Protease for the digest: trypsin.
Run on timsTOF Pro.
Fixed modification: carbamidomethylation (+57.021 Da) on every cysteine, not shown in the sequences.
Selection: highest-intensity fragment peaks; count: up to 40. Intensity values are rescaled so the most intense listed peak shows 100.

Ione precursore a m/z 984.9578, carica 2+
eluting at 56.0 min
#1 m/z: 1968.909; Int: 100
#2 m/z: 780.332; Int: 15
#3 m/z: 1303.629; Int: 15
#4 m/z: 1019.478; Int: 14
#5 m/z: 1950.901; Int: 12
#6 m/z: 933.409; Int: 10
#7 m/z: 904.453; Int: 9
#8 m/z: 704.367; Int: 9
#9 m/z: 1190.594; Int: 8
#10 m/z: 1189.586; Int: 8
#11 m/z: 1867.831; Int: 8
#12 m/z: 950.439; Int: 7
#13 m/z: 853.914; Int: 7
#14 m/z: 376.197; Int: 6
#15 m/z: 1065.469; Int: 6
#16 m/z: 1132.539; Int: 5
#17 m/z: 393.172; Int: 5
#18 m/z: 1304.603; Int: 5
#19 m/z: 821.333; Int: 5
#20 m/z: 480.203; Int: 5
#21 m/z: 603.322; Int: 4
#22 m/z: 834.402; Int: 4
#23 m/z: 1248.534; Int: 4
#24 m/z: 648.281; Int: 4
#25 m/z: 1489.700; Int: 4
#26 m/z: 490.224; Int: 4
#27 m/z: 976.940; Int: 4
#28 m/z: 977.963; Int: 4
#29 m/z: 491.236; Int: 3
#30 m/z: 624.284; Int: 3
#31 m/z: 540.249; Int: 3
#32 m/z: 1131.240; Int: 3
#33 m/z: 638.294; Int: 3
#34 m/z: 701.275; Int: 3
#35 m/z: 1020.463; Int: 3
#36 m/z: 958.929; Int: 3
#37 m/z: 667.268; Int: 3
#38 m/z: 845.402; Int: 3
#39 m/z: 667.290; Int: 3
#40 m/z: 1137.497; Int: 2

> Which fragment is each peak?
m/z 376.197: y3 +SNR
m/z 603.322: y5 +LN
m/z 704.367: y6 +T
m/z 904.453: y8 +AE
m/z 1019.478: y9 +D
m/z 1132.539: y10 +I
m/z 1189.586: y11 +G
m/z 1303.629: y12 +N
m/z 1489.700: y13 +W
m/z 1867.831: y16 +YQS
m/z 393.172: b3 +TYQ
m/z 480.203: b4 +S
m/z 780.332: b6 +WN
m/z 950.439: b8 +GI
m/z 1065.469: b9 +D
m/z 648.281: b5-H2O
m/z 933.409: b8-NH3
m/z 1248.534: b11-NH3
m/z 1968.909: precursor
m/z 1190.594: y11 iso1

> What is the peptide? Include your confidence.
TYQSWNGIDAETLNSNR
Match confidence: 0.99
Lower-ranked matches: none in contention

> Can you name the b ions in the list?
b3, b4, b6, b8 and b9.